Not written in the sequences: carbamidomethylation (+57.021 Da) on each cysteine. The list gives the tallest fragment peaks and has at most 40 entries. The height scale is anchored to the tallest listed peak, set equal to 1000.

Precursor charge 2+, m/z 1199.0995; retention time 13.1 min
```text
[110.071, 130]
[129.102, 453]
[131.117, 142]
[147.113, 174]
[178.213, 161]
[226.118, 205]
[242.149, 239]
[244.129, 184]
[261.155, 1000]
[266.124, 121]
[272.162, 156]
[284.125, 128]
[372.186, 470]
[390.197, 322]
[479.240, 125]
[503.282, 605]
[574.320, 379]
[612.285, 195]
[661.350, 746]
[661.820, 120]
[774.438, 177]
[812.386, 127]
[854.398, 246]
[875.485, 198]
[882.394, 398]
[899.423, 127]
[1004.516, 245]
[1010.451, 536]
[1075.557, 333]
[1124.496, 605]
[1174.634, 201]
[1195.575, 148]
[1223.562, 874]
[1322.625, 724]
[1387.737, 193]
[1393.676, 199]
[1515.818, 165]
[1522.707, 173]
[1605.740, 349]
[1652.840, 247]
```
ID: LQEDTSAHQNVVAETLSALENK, probability 99%
Precursor mass error: +1.0 ppm
Explained intensity: 93%
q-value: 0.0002
Neutral mass: 2396.184 Da
Fragment annotation:
m/z 110.071: imm H
m/z 129.102: y1-18
m/z 147.113: y1
m/z 242.149: b2
m/z 244.129: y2-17
m/z 261.155: y2
m/z 266.124: int(HQ)
m/z 272.162: int(LSA)
m/z 372.186: y3-18
m/z 390.197: y3
m/z 503.282: y4
m/z 574.320: y5
m/z 612.285: b11(2+)
m/z 661.350: y6
m/z 661.820: b12(2+)
m/z 774.438: y7
m/z 812.386: b15(2+)
m/z 854.398: a8
m/z 875.485: y8
m/z 882.394: b8
m/z 1004.516: y9
m/z 1010.451: b9
m/z 1075.557: y10
m/z 1124.496: b10
m/z 1174.634: y11
m/z 1195.575: a11
m/z 1223.562: b11
m/z 1322.625: b12
m/z 1387.737: y13
m/z 1393.676: b13
m/z 1515.818: y14
m/z 1522.707: b14
m/z 1605.740: b15-18
m/z 1652.840: y15

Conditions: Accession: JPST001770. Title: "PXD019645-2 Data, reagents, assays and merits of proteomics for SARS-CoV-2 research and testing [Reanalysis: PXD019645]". The peptides result from digestion with trypsin. Instrument | Orbitrap Fusion Lumos.